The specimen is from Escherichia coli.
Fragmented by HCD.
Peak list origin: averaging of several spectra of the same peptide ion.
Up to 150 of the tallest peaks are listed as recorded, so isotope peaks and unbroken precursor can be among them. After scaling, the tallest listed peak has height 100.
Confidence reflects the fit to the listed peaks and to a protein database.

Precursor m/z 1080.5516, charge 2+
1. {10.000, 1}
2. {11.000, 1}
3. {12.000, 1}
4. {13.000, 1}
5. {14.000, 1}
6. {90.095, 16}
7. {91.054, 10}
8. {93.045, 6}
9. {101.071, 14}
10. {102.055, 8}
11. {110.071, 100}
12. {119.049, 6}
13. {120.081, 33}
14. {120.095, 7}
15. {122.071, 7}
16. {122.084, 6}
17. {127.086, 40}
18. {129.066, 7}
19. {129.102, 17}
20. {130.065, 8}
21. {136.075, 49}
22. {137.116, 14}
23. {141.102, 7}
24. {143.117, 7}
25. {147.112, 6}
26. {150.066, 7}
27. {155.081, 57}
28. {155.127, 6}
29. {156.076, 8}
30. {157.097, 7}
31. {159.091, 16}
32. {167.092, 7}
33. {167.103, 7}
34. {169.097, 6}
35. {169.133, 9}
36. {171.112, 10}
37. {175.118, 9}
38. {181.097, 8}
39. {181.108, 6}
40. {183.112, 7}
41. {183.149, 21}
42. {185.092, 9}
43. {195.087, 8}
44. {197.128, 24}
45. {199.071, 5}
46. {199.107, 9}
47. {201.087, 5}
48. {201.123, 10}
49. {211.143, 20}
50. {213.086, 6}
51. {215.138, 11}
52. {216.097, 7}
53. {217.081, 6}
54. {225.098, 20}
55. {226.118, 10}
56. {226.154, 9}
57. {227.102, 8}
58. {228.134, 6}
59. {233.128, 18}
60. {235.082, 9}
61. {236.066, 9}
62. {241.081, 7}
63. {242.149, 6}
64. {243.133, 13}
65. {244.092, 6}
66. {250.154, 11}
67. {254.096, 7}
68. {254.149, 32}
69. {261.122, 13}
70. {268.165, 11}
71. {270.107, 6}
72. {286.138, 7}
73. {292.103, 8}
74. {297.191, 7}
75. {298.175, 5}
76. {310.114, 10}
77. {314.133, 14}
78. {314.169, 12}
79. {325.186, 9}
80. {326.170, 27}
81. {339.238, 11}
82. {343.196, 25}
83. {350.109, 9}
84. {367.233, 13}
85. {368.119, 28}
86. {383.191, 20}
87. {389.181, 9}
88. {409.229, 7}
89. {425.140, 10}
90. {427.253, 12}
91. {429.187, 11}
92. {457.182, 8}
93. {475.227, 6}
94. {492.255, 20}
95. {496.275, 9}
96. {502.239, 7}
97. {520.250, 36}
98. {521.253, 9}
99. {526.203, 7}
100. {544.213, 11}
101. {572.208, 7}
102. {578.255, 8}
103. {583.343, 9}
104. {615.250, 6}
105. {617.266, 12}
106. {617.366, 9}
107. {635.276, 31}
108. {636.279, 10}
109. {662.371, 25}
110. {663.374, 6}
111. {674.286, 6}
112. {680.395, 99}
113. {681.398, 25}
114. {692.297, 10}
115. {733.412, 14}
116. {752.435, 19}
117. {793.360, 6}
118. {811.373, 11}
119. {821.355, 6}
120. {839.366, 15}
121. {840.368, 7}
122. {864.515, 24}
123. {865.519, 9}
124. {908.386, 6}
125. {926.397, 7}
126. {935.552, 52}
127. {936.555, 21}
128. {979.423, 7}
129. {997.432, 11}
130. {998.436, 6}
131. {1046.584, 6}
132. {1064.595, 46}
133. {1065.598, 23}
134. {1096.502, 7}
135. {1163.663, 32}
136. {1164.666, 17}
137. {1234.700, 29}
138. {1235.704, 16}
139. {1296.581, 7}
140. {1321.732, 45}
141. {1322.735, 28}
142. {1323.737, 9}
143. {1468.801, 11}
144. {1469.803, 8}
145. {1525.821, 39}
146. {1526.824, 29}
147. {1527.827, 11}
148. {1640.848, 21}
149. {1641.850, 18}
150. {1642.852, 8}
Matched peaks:
ion	m/z
imm H	110.071
y6	680.395
b2	155.081
y9	935.552
y10	1064.595
y13	1321.732
a2	127.086
y15	1525.821
b5	520.250
imm F	120.081
internal PGV	254.149
y11	1163.663
b6	635.276
y15 isotope	1526.824
y12	1234.700
y13 isotope	1322.735
internal DHD	368.119
internal PLD	326.170
y6 isotope	681.398
y8	864.515
y10 isotope	1065.598
y16	1640.848
y9 isotope	936.555
internal PL-CO	183.149
internal PL	211.143
a5	492.255
b4	383.191
y16 isotope	1641.850
internal GV-CO	129.102
y11 isotope	1164.666
y12 isotope	1235.704
b8	839.366
internal IE	243.133
internal PGVI	367.233
y2	314.169
y3	427.253
b6-H2O	617.266
y15 2nd isotope	1527.827
a8	811.373
internal IE-CO	215.138
y14	1468.801
b3-H2O	250.154
b3	268.165
b10	997.432
b7	692.297
internal HDG	310.114
internal APG	226.118
b6 isotope	636.279
internal AV	171.112
internal DHDG	425.140
y13 2nd isotope	1323.737
y8 isotope	865.519
internal PGVIE	496.275
internal APGV	325.186
b5 isotope	521.253
y5	583.343
imm E	102.055
y14 isotope	1469.803
internal HDGF	457.182
y16 2nd isotope	1642.852
internal PLDHD	578.255
b10-H2O	979.423
b5-H2O	502.239
internal AV-CO	143.117
b11	1096.502
b9	926.397
b13	1296.581
b8 isotope	840.368
internal AP-CO	141.102
internal GV	157.097
b10 isotope	998.436
y10-H2O	1046.584
b9-H2O	908.386
internal AP	169.097
b8-H2O	821.355
b7-H2O	674.286
internal EA	201.087
Matches:
* GPLDHDGFSAVEAIAPGVIER[Label:13C(6)15N(4)] - 0.99
From protein: ATP synthase subunit alpha (atpA, P0ABB0); Order not shown by the fragments: G1-P2, I14-A15, G17-V18, E20-R21